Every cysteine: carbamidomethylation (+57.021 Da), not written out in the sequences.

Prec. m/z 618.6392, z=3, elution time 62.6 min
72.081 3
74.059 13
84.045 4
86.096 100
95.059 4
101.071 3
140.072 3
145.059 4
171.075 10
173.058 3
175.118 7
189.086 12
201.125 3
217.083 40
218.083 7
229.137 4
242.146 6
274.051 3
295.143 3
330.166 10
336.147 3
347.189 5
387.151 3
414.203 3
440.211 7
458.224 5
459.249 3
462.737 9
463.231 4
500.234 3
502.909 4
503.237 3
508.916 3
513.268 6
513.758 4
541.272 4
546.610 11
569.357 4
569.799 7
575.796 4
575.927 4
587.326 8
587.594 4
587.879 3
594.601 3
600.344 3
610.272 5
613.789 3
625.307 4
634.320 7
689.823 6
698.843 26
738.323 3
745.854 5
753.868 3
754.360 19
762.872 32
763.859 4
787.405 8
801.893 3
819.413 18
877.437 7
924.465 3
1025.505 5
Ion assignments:
175.12	y1+
587.33	y5+
787.41	y7+
924.47	y8+
462.74	y8++
1025.51	y9+
513.27	y9++
569.80	y10++
634.32	y11++
698.84	y12++
762.87	y13++
508.92	y13+++
819.41	y14++
546.61	y14+++
217.08	b2+
330.17	b3+
458.22	b4+
625.31	y11-H2O++
753.87	y13-H2O++
754.36	y13-NH3++
440.21	b4-H2O+
745.85	b13-H2O++
74.06	a1+
189.09	a2+
387.15	internal QEE
500.23	internal IQEE
84.05	imm(E-H2O)
86.10	imm(L/I)
101.07	imm(Q)
Interpretation: TDIQEELTHAEQLGNR, 0.99
Mods: none | Monoisotopic mass: 1852.8915 Da | From protein: Ferritin-like protein (HFX_0218, I3R149) | Location: 44-59 | Observed mass: 1852.896 Da

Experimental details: Biological source: Haloferax mediterranei ATCC 33500. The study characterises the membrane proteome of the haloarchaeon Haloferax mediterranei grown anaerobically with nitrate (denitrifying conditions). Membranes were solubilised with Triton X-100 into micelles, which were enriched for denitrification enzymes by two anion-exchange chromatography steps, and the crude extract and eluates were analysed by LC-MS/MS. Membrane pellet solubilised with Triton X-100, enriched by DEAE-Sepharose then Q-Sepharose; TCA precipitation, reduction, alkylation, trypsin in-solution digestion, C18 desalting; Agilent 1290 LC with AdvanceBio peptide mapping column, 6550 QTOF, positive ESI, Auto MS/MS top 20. The sample: strain: R-4 (ATCC 33500); material: membrane fraction (detergent micelles); genotype: wild type; treatment: anaerobic with 50 mM nitrate (denitrifying); time: 6 days anaerobic incubation; medium: 20% salt water with 0.5% yeast extract; extract: Triton X-100 solubilised membrane proteins; method: reversed-phase peptide LC, positive ESI QTOF, Auto MS/MS. The peptides result from digestion with trypsin. Note that fragmentation was by CID.